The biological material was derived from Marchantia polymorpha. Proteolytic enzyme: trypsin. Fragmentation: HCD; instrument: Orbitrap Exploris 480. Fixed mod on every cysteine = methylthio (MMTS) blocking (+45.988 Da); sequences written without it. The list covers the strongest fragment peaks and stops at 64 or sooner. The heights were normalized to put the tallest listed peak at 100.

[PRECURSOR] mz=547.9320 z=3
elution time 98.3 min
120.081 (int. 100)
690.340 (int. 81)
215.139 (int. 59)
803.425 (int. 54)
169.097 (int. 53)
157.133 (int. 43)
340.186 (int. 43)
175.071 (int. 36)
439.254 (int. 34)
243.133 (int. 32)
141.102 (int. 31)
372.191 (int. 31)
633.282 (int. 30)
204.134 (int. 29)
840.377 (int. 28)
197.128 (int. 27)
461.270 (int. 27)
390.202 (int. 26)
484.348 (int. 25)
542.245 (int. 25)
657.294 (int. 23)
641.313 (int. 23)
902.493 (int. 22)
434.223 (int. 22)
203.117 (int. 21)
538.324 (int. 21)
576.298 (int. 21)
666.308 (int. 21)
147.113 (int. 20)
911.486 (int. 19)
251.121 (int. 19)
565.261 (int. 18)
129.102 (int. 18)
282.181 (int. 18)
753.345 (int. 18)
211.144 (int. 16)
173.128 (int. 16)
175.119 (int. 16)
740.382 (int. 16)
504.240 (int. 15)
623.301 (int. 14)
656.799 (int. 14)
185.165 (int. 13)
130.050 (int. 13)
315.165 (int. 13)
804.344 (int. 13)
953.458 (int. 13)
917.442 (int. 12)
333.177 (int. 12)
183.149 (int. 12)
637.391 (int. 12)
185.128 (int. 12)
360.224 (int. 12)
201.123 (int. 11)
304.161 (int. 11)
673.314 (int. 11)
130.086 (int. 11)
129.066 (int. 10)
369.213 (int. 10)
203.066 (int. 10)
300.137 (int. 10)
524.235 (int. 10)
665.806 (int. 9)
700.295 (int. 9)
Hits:
- EIFMPALSSTMTEGK, 99%
PTMs: none; Elemental formula: C71H116N16O24S2; Monoisotopic mass: 1640.7790 Da; Error: -2.9 ppm; Matched intensity: 36%; Backbone bonds with an ion: 11 of 14; Observed mass: 1640.774 Da
Marked peaks: 147.11 (y1+); 204.13 (y2+); 333.18 (y3+); 434.22 (y4+); 565.26 (y5+); 666.31 (y6+); 753.35 (y7+); 840.38 (y8+); 953.46 (y9+); 243.13 (b2+); 390.20 (b3+); 129.10 (y1-H2O+); 130.09 (y1-NH3+); 315.17 (y3-H2O+); 504.24 (y10-NH3++); 372.19 (b3-H2O+); 215.14 (a2+); 282.18 (internal PAL); 300.14 (internal MPA); 369.21 (internal PALS); 120.08 (imm. F)
Another precursor seems to contribute: DSPLEVVVINDTGGVK, charge 3, m/z 547.96; its peaks: 203.07 (b2+); 360.22 (y4+); 461.27 (y5+); 542.25 (b5+); 576.30 (y6+); 641.31 (b6+); 690.34 (y7+); 740.38 (b7+); 803.43 (y8+); 902.49 (y9+)